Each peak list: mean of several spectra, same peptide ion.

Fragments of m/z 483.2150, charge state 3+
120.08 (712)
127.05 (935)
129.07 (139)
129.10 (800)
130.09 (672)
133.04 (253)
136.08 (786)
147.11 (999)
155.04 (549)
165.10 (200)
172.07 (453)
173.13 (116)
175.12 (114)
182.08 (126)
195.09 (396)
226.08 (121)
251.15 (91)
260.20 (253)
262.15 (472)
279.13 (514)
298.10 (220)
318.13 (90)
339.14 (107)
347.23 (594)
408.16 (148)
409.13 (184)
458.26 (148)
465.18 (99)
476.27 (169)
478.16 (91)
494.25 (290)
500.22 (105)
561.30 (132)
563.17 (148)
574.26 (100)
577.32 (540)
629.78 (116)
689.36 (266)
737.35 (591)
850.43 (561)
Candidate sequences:
#1 GNEC[Carbamidomethyl]HLC[Carbamidomethyl]TESLK | confident, 99%
Residues the ladder does not order: G1-N2
Marked peaks:
120.08 (712) = none
127.05 (935) = none
129.07 (139) = none
129.10 (800) = y1-H2O
130.09 (672) = y1-NH3
133.04 (253) = imm C(cam)
136.08 (786) = none
147.11 (999) = y1
155.04 (549) = b2-NH3
165.10 (200) = none
172.07 (453) = b2
173.13 (116) = none
175.12 (114) = none
182.08 (126) = none
195.09 (396) = none
226.08 (121) = none
251.15 (91) = int HL
260.20 (253) = y2
262.15 (472) = none
279.13 (514) = none
298.10 (220) = int C[Carbamidomethyl]H
318.13 (90) = int TES
339.14 (107) = none
347.23 (594) = y3
408.16 (148) = none
409.13 (184) = none
458.26 (148) = y4-H2O
465.18 (99) = none
476.27 (169) = y4
478.16 (91) = int C[Carbamidomethyl]TES
494.25 (290) = y8²⁺
500.22 (105) = none
561.30 (132) = none
563.17 (148) = none
574.26 (100) = y9²⁺
577.32 (540) = y5
629.78 (116) = y10-H2O²⁺
689.36 (266) = none
737.35 (591) = y6
850.43 (561) = y7

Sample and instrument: Organism of origin: Homo sapiens. Fragmentation | HCD.